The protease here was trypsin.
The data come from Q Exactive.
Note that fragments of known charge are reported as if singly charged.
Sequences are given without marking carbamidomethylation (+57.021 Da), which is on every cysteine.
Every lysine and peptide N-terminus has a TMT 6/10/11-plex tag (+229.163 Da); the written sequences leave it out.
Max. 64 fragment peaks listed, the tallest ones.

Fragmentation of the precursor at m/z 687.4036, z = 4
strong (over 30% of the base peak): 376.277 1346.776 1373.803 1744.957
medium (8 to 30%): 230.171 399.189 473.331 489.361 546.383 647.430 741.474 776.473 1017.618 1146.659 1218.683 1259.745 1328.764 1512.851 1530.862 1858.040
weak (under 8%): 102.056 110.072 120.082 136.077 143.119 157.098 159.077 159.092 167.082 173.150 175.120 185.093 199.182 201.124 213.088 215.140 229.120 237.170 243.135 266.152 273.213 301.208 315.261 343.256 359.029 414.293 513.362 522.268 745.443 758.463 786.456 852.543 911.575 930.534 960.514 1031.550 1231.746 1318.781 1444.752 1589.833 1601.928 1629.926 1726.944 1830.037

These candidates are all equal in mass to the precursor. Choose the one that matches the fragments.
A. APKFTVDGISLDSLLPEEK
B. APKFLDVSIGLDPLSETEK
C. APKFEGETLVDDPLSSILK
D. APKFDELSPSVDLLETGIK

Choice D (APKFDELSPSVDLLETGIK). Ion types: b and y; matched: 2 for A, 2 for B, 3 for C and 14 for D.

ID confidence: confident, 99%
Fragment assignments: 376.28 = y1+; 489.36 = y2+; 546.38 = y3+; 647.43 = y4+; 776.47 = y5+; 301.21 = b1+; 1017.62 = b5+; 1146.66 = b6+; 1259.75 = b7+; 1346.78 = b8+; 1530.86 = b10+; 1629.93 = b11+; 1744.96 = b12+; 1858.04 = b13+; 758.46 = y5-H2O+; 1328.76 = b8-H2O+; 1512.85 = b10-H2O+; 1726.94 = b12-H2O+; 273.21 = a1+; 1231.75 = a7+; 1318.78 = a8+; 1601.93 = a11+; 1830.04 = a13+; 1373.80 = precursor++; 157.10 = int. SP-CO; 159.08 = int. TG; 167.08 = int. SP-H2O; 185.09 = int. SP; 201.12 = int. LS; 215.14 = int. EL-CO; 229.12 = int. DL; 243.14 = int. EL; 399.19 = int. PSVD; 102.06 = E immonium; 120.08 = F immonium; 230.17 = tag ion